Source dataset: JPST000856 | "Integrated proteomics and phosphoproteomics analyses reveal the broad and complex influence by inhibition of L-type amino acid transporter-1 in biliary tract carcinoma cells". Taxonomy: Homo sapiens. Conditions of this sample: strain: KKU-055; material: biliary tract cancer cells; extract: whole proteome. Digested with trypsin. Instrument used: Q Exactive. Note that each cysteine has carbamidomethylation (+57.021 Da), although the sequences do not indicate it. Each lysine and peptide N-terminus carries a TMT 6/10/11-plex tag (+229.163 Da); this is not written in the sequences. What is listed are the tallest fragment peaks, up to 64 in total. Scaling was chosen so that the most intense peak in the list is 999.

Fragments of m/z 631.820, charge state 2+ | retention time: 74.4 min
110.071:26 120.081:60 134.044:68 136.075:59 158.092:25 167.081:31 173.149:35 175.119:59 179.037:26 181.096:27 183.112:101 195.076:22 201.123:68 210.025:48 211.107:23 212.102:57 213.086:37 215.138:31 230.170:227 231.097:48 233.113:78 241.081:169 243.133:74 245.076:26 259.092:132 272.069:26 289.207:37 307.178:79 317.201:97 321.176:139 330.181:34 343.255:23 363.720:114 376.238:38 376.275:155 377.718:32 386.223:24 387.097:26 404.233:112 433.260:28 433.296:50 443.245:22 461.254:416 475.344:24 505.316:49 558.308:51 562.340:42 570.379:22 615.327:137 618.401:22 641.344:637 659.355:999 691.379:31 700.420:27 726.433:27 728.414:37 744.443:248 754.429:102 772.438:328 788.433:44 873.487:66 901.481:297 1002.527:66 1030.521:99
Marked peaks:
134.044,y1
233.113,y2
317.201,b1
404.233,b2
461.254,b3
558.308,b4
659.355,b5
772.438,b6
901.481,b7
1030.521,b8
386.223,b2-H2O
443.245,b3-H2O
641.344,b5-H2O
754.429,b6-H2O
289.207,a1
376.238,a2
433.260,a3
744.443,a6
873.487,a7
1002.527,a8
215.138,int. TI
231.097,int. EE-CO
241.081,int. EE-H2O
243.133,int. IE
259.092,int. EE
230.170,whole tag
Best hit: SSGPTIEEVD (confidence 0.99)
Calculated monoisotopic mass: 1261.6241 Da
Share of listed intensity explained: 71%
Protein: Heat shock cognate 71 kDa protein (HSPA8, P11142)
Residues: 637-646
Taxon: Homo sapiens
Peptide ends: one end was not made by the enzyme
Residues the ladder does not order: none